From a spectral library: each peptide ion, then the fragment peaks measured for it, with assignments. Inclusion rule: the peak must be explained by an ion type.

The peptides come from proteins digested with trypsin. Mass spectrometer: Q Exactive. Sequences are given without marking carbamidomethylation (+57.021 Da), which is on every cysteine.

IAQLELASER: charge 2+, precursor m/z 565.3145
{84.045, 30} E-18 immonium
{86.097, 100} L/I immonium
{101.072, 45} Q immonium
{102.056, 16} E immonium
{157.134, 28} a2
{175.119, 21} y1
{185.129, 20} b2
{313.187, 19} b3
{391.194, 8} y3
{462.231, 22} y4
{575.315, 19} y5
{686.345, 4} y6-18
{704.358, 28} y6
{817.442, 23} y7
{945.495, 4} y8
Assignment confidence: firm

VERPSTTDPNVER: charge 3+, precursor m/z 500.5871
{112.088, 4} R-17 immonium
{157.097, 3} int. PS-28
{157.109, 2} y1-18
{167.082, 7} int. PS-18
{171.077, 3} int. ST-18
{175.119, 33} y1
{185.093, 7} int. PS
{189.087, 3} int. ST
{201.124, 15} a2
{212.103, 12} int. PN
{217.082, 2} int. TD
{229.119, 10} b2
{286.152, 3} y2-18
{287.136, 2} y2-17
{304.162, 15} y2
{307.667, 10} y5(2+)
{311.172, 6} int. PNV
{357.225, 2} a3
{368.194, 2} b3-17
{385.220, 16} b3
{403.230, 22} y3
{502.214, 3} int. PSTTD
{517.274, 31} y4
{541.311, 2} a5
{551.295, 3} b5-18
{569.304, 8} b5
{597.299, 8} y5-17
{614.327, 100} y5
{642.357, 4} a6
{652.341, 10} b6-18
{670.352, 10} b6
{729.353, 4} y6
{743.403, 2} a7
{753.390, 3} b7-18
{771.400, 3} b7
{868.421, 2} b8-18
{886.428, 39} b8
Assignment confidence: firm

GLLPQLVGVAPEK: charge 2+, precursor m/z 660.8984
{101.072, 14} Q immonium
{102.056, 19} E immonium
{129.102, 72} y1-18
{130.086, 25} y1-17
{143.118, 60} a2
{147.113, 47} y1
{171.113, 70} b2
{228.134, 18} int. GVA
{339.202, 59} int. LPQ
{373.208, 100} y3
{444.245, 47} y4
{600.335, 61} y6
{699.405, 55} y7
{812.487, 48} y8
{1037.599, 78} y10
Assignment confidence: firm